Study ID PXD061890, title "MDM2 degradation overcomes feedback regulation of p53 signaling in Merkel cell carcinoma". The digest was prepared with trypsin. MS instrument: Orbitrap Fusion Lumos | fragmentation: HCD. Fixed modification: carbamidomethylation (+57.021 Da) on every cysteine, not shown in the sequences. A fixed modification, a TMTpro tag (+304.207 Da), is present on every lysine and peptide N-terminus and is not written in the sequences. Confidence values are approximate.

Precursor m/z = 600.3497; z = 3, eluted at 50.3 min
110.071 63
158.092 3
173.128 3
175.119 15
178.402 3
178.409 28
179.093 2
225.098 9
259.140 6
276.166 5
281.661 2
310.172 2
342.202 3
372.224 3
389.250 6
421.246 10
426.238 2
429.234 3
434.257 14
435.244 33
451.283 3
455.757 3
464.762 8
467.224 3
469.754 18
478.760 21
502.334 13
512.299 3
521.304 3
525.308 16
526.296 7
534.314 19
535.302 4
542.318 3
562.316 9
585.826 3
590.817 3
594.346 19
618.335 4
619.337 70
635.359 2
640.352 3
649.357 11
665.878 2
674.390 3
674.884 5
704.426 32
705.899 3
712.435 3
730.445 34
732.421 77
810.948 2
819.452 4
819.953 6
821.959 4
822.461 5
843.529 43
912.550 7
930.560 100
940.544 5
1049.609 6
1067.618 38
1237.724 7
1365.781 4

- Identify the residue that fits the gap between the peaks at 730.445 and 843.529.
  They sit 113.084 apart, and that matches leucine or isoleucine (L/I) (residue mass 113.084).

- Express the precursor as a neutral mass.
  (m/z − 1.00728) × 3 = 1798.027 Da.

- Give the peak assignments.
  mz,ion
930.56,y8
732.42,b4
619.34,b3
110.07,imm(H)
843.53,y7
1067.62,y9
730.45,y6
435.24,b5(2+)
704.43,a4
478.76,b6(2+)
594.35,prec-18(3+)
534.31,y9(2+)
469.75,b6-18(2+)
525.31,y9-18(2+)
175.12,y1
434.26,b1
502.33,y4
649.36,b9(2+)
225.10,int HS
562.32,b2
912.55,y8-18
1237.72,y11
526.30,b7-18(2+)
389.25,y3
259.14,y2-17
1049.61,y9-18
276.17,y2
674.88,y12-17(2+)
535.30,b7(2+)
1365.78,y12
674.39,y12-18(2+)
342.20,int LEV
429.23,int SLEV
705.90,b10(2+)
158.09,y1-17
712.44,y6-18
372.22,y3-17
467.22,int HSLE
640.35,b9-18(2+)
590.82,b8-18(2+)
426.24,b5-18(2+)

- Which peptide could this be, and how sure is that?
  1) EQGIHSLEVLITR [0.99]

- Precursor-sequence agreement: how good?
  The error is 0.0 ppm, given a calculated m/z of 600.3497.

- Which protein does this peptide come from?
  Isoform 2 of Mitochondrial disaggregase (CLPB, Q9H078-2), residues 208 to 220; number of other genes with the same peptide: 2.

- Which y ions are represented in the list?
  y1, y2, y3, y4, y6, y7, y8, y9, y11 and y12.

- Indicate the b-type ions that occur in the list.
  b1, b2, b3, b4, b5, b6, b7, b9 and b10.